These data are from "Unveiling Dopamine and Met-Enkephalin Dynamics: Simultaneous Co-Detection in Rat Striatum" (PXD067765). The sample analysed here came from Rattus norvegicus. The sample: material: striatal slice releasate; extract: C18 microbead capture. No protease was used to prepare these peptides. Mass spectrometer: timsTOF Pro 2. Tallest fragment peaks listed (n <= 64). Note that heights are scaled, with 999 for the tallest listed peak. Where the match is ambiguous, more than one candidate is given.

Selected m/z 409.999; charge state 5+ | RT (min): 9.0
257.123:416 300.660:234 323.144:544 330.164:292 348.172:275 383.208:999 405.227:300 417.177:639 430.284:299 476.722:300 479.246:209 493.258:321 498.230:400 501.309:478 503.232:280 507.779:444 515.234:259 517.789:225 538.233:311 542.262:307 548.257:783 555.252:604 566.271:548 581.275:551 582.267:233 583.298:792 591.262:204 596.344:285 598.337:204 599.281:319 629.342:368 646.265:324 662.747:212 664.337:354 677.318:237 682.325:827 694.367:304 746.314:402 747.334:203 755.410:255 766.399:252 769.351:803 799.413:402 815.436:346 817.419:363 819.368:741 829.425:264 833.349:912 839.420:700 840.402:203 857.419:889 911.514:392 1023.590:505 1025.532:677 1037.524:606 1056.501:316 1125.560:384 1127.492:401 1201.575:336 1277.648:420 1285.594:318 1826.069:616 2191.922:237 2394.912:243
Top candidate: QRHGSKYLATASTM[+15.9949]DHAR 99%
Modified residues: oxidation on M14 | Formula: C84H136N30O28S | Calculated mass: 2044.9861 Da | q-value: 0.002 | Source protein: Myelin basic protein (Mbp, P02688) | Stretches of unproven order: Q1-H3, L8-A9, T10-A11, H16-R18
Ions assigned:
257.123 416 ?
300.660 234 ?
323.144 544 y_5^2+
330.164 292 ?
348.172 275 ?
383.208 999 y_3
405.227 300 b_11^3+
417.177 639 y_7^2+
430.284 299 ?
476.722 300 ?
479.246 209 b_4
493.258 321 ?
498.230 400 y_4
501.309 478 ?
503.232 280 y_9^2+
507.779 444 ?
515.234 259 ?
517.789 225 ?
538.233 311 ?
542.262 307 y_15^3+
548.257 783 b_5-18
555.252 604 b_15^3+
566.271 548 b_5
581.275 551 y_5-64
582.267 233 ?
583.298 792 ?
591.262 204 ?
596.344 285 ?
598.337 204 b_11-18^2+
599.281 319 ?
629.342 368 ?
646.265 324 ?
662.747 212 ?
664.337 354 ?
677.318 237 b_6-17
682.325 827 y_6-64
694.367 304 b_6
746.314 402 y_6
747.334 203 ?
755.410 255 ?
766.399 252 b_14-17^2+
769.351 803 y_7-64
799.413 402 ?
815.436 346 ?
817.419 363 ?
819.368 741 ?
829.425 264 a_7
833.349 912 y_7
839.420 700 b_7-18
840.402 203 b_7-17
857.419 889 b_7
911.514 392 ?
1023.590 505 ?
1025.532 677 ?
1037.524 606 ?
1056.501 316 ?
1125.560 384 b_10-17
1127.492 401 ?
1201.575 336 ?
1277.648 420 ?
1285.594 318 ?
1826.069 616 ?
2191.922 237 ?
2394.912 243 ?